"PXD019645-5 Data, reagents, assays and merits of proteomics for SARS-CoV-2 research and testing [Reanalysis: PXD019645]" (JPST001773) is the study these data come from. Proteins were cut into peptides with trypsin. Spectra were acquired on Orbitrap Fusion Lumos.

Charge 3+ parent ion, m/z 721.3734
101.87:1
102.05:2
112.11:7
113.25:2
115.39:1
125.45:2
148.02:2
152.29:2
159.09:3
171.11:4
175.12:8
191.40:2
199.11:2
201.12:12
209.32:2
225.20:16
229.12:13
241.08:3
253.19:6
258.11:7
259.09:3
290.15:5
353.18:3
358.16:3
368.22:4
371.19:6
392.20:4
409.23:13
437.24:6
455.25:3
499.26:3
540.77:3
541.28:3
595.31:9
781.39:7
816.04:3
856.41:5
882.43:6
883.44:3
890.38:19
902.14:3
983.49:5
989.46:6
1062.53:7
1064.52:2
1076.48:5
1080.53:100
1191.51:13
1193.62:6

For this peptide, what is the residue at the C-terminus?
That is arginine (R).

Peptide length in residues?
Peptide length = 18 residues.

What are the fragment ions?
* 175.12 = y1+ +R
* 409.23 = y3+ +PH
* 595.31 = y4+ +W
* 781.39 = y5+ +W
* 882.43 = y6+ +T
* 983.49 = y7+ +T
* 1080.53 = y8+ +P
* 540.77 = y8++
* 1193.62 = y9+ +I
* 229.12 = b2+ +VE
* 358.16 = b3+ +E
* 856.41 = b8+
* 392.20 = y3-NH3+
* 1062.53 = y8-H2O+
* 201.12 = a2+
* 171.11 = internal GL
* 199.11 = internal PT
* 241.08 = internal EE-H2O
* 258.11 = internal QE
* 259.09 = internal EE
* 353.18 = internal LQE-H2O
* 371.19 = internal LQE
* 102.05 = imm. E
* 159.09 = imm. W

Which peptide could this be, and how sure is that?
VEEAGLQELIPTTWWPHR
Confidence: 99%

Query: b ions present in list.
b2, b3 and b8.

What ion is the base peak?
m/z 1080.53: y8+, the last 8 residues (PTTWWPHR), charge 1+.

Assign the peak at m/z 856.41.
You are looking at b8+ at m/z 856.41, which corresponds to the first 8 residues (VEEAGLQE), charge 1+.

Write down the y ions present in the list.
y1, y3, y4, y5, y6, y7, y8 and y9.